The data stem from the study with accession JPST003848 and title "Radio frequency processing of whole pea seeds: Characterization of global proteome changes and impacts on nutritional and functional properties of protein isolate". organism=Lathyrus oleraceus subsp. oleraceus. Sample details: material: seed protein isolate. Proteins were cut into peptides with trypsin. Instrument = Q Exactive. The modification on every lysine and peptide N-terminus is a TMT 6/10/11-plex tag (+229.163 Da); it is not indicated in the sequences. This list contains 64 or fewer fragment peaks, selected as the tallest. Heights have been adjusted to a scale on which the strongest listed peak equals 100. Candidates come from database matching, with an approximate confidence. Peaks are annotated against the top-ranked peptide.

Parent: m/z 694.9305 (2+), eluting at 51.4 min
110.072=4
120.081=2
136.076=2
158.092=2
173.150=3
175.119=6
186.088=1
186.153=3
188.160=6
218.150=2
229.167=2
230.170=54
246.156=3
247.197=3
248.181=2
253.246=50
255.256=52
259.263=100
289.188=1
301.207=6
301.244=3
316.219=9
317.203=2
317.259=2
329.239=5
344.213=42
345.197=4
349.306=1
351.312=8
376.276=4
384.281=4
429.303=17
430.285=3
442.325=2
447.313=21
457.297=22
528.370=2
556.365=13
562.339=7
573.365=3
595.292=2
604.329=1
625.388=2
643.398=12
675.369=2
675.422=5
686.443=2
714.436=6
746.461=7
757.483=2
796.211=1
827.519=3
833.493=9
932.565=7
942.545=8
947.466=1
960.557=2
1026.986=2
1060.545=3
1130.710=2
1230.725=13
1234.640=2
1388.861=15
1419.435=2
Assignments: 447.313 = y2, 562.339 = y3, 675.422 = y4, 746.461 = y5, 833.493 = y6, 932.565 = y7, 344.213 = b1, 457.297 = b2, 556.365 = b3, 643.398 = b4, 714.436 = b5, 827.519 = b6, 942.545 = b7, 430.285 = y2-NH3, 625.388 = b4-H2O, 316.219 = a1, 429.303 = a2, 528.370 = a3, 686.443 = a5, 230.170 = tag ion
ID: NIVSALDKA 99%
Bonds covered: 7 of 8 | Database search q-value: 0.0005 | Species: Pisum sativum | Neutral mass: 1387.846 Da | Termini: one end was not made by the enzyme